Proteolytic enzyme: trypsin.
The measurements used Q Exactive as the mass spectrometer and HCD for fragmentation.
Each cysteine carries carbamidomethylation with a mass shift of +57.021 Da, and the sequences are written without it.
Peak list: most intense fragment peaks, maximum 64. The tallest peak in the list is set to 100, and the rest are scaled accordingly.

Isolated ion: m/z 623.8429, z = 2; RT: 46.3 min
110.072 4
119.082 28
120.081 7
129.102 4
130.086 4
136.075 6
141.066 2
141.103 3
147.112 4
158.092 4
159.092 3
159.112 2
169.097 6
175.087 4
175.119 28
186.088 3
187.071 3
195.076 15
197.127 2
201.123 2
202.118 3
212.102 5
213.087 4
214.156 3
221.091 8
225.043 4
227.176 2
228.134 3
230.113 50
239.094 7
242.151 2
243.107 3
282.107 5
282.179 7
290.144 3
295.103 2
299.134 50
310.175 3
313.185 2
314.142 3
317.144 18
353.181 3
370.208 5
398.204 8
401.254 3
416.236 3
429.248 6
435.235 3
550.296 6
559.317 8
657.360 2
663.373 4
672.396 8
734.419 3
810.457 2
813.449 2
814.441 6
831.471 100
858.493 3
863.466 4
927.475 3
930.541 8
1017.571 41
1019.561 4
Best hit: TQSVPAIFLDR - 99%
Monoisotopic mass: 1245.6717 Da | Mass error: -0.4 ppm | Cleavages seen: 8 of 10 | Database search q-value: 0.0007 | Observed mass: 1245.671 Da | Order not shown by the fragments: T1-Q2, F8-L9
What each peak is: 831.471 [y7] | 230.113 [b2] | 299.134 [b3-H2O] | 1017.571 [y9] | 175.119 [y1] | 317.144 [b3] | 930.541 [y8] | 398.204 [b4-H2O] | 120.081 [imm F] | 282.179 [int. PAI] | 550.296 [y4] | 169.097 [int. PA] | 429.248 [int. PAIF] | 814.441 [y7-NH3] | 212.102 [b2-H2O] | 663.373 [y5] | 158.092 [y1-NH3] | 213.087 [b2-NH3] | 734.419 [y6] | 141.103 [int. PA-CO] | 290.144 [y2] | 416.236 [y7++] | 202.118 [a2] | 657.360 [int. PAIFLD] | 197.127 [int. VP]